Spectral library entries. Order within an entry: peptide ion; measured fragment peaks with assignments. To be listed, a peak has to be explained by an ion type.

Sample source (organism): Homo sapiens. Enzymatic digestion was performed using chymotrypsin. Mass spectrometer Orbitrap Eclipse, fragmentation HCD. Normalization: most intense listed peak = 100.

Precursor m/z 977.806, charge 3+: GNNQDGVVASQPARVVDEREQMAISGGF
120.081|11 [Imm-F]
155.045|5 [b2-NH3+]
166.086|20 [y1+]
172.071|14 [b2+]
202.082|8 [internal-SGG]
223.107|19 [y2+]
243.109|10 [internal-NQ]
268.104|5 [b3-H2O+]
269.088|20 [b3-NH3+]
272.125|4 [internal-DGV]
280.130|5 [y3+]
286.114|9 [b3+]
358.135|5 [internal-NQD]
367.161|9 [y4+]
397.148|5 [b4-NH3+]
414.174|4 [b4+]
480.249|4 [y5+]
512.176|7 [b5-NH3+]
569.199|6 [b6-NH3+]
638.361|5 [internal-PARVVD]
668.266|9 [b7-NH3+]
931.468|18 [y17++]
986.987|4 [y18-NH3++]
995.491|6 [y18++]
1039.015|22 [y19++]
1074.530|56 [y20++]
1077.509|4 [y10-H2O+]
1095.530|8 [y10+]
1115.552|8 [y21-NH3++]
1124.064|100 [y21++]
1173.596|14 [y22++]
1193.109|5 [y23-H2O++]
1202.109|72 [y23++]
1206.558|7 [y11-H2O+]
1218.084|4 [b23-NH3++]
1224.569|66 [y11+]
1250.614|7 [y24-H2O++]
1259.619|59 [y24++]
1283.120|4 [b24++]
1315.139|12 [y25-NH3++]
1323.647|11 [y25++]
1339.598|6 [y12+]
1380.666|6 [y26++]
1438.662|4 [y13+]
1537.748|6 [y14+]
1707.830|8 [b17+]
1844.895|4 [y17-NH3+]
1845.898|6 [y17-NH3+ M+1]
Conf.: very high

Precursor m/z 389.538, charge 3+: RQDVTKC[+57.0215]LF
120.081|100 [Imm-F]
129.112|4 [a1+]
133.043|10 [Imm-C(cam)]
166.086|52 [y1+]
285.168|17 [b2+]
383.168|10 [b3-NH3+]
400.194|75 [b3+]
444.722|11 [b7++]
499.263|11 [b4+]
503.261|4 [internal-TKC[+57.0215]L]
567.291|5 [y4+]
582.296|7 [b5-H2O+]
600.312|12 [b5+]
728.404|14 [b6+]
Conf.: very high

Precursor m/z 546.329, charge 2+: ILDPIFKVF
120.081|17 [Imm-F]
166.086|23 [y1+]
183.149|12 [internal-PI-CO]
185.092|6 [internal-DP-CO]
199.180|100 [a2+]
201.124|4 [internal-LD-CO]
211.144|16 [internal-PI]
213.087|7 [internal-DP]
227.175|42 [b2+]
229.118|5 [internal-LD]
233.165|2 [internal-IF-CO]
261.160|2 [internal-IF]
265.155|5 [y2+]
276.171|50 [internal-FK]
326.171|28 [internal-LDP]
342.203|25 [b3+]
358.213|18 [internal-PIF]
375.239|13 [y3-H2O+]
375.731|28 [y6++]
389.256|3 [internal-IFK]
393.250|26 [y3+]
405.254|1 [b7-H2O++]
433.242|3 [y7++]
439.254|3 [b4+]
473.240|20 [internal-DPIF]
486.308|30 [internal-PIFK]
488.324|6 [internal-IFKV]
540.319|31 [y4+]
585.377|43 [internal-PIFKV]
653.403|6 [y5+]
699.409|3 [b6+]
750.455|52 [y6+]
865.481|23 [y7+]
926.573|4 [b8+]
978.567|6 [y8+]
Conf.: very high

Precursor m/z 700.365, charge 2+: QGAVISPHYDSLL
132.102|19 [y1+]
158.092|10 [a2+]
168.076|21 [b2-H2O+]
169.060|9 [b2-NH3+]
171.112|14 [internal-AV]
173.128|10 [internal-IS-CO]
186.087|49 [b2+]
201.123|14 [internal-IS]
228.134|11 [internal-GAV]
229.128|13 [a3+]
235.118|33 [internal-PH]
239.113|21 [b3-H2O+]
240.098|34 [b3-NH3+]
245.186|14 [y2+]
257.124|100 [b3+]
301.129|20 [internal-HY]
322.151|19 [internal-SPH]
328.198|14 [a4+]
338.183|39 [b4-H2O+]
339.167|61 [b4-NH3+]
356.193|34 [b4+]
386.709|34 [b8-H2O++]
416.156|10 [internal-HYD]
435.237|12 [internal-ISPH]
451.266|16 [b5-H2O+]
452.256|12 [b5-NH3+]
513.210|27 [internal-PHYD]
525.755|53 [b10-H2O++]
538.299|18 [b6-H2O+]
539.287|10 [b6-NH3+]
569.271|49 [b11-H2O++]
600.242|42 [internal-PHYDS]
713.326|34 [internal-PHYDSL]
747.369|60 [y6+]
844.420|85 [y7+]
913.444|32 [y8-H2O+]
931.454|62 [y8+]
1026.529|9 [y9-H2O+]
1044.538|51 [y9+]
1051.487|14 [b10-NH3+]
1138.522|37 [b11-NH3+]
1143.607|28 [y10+]
1214.641|12 [y11+]
1271.674|12 [y12+]
Conf.: very high

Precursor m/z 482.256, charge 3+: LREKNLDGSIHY
127.086|17 [b2-NH3++]
136.075|88 [Imm-Y]
182.081|68 [y1+]
253.166|23 [b2-NH3+]
270.193|16 [b2+]
312.185|23 [b5-H2O++]
312.678|35 [b5-NH3++]
319.141|100 [y2+]
321.191|32 [b5++]
369.217|15 [b6-NH3++]
395.206|13 [internal-GSIH]
399.237|20 [b3+]
435.242|14 [b7++]
498.265|15 [b9-H2O++]
507.272|23 [b9++]
527.328|43 [b4+]
576.280|47 [y5+]
624.346|32 [b5-NH3+]
641.371|44 [b5+]
666.337|17 [y11++]
691.307|44 [y6+]
804.387|14 [y7+]
995.513|18 [b9-H2O+]
1013.531|20 [b9+]
Conf.: very high